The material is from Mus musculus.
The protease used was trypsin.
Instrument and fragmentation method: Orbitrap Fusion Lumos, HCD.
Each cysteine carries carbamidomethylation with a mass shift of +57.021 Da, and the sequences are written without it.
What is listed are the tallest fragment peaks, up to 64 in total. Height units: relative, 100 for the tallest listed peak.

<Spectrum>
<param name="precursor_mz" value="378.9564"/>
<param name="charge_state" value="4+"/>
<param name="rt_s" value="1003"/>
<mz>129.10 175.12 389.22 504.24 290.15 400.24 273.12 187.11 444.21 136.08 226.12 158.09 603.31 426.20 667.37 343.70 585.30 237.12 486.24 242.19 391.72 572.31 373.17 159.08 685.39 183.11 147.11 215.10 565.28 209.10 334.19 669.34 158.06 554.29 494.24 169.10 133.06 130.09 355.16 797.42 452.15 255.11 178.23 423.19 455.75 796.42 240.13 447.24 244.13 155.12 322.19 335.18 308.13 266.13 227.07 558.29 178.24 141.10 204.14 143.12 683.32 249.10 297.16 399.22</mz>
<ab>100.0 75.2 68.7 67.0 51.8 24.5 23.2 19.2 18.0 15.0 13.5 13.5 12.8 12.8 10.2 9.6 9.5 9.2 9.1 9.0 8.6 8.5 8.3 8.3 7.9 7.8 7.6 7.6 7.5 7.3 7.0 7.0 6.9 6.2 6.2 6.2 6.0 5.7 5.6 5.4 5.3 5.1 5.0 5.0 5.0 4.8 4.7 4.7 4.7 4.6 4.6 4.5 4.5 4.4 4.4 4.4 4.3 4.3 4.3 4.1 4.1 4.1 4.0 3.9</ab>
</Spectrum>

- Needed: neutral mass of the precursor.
  1511.796 Da, found by subtracting 1.00728 from the m/z and multiplying the difference by 4.

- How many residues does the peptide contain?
  Residue count: 13.

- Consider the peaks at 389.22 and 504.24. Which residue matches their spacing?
  The distance between the peaks is 115.02, which fits the residue mass of aspartate (D), 115.03.

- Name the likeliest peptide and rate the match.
  LKEDKAPQVDVDR (confidence 0.98)

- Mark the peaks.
  int(AP-CO) at 141.10, y1-NH3 at 158.09, int(AP) at 169.10, y1 at 175.12, int(VD-CO) at 187.11, int(VD) at 215.10, int(PQ) at 226.12, b2 at 242.19, int(DK) at 244.13, y2-NH3 at 273.12, y2 at 290.15, int(APQ) at 297.16, b6-H2O^2 at 334.19, int(KED-H2O) at 355.16, int(KED) at 373.17, y3 at 389.22, b7^2 at 391.72, int(EDKA) at 444.21, b8-NH3^2 at 447.24, b8^2 at 455.75, y4-H2O at 486.24, y4 at 504.24, b10-NH3^2 at 554.29, y5-H2O at 585.30, y5 at 603.31, b6-H2O at 667.37, b6 at 685.39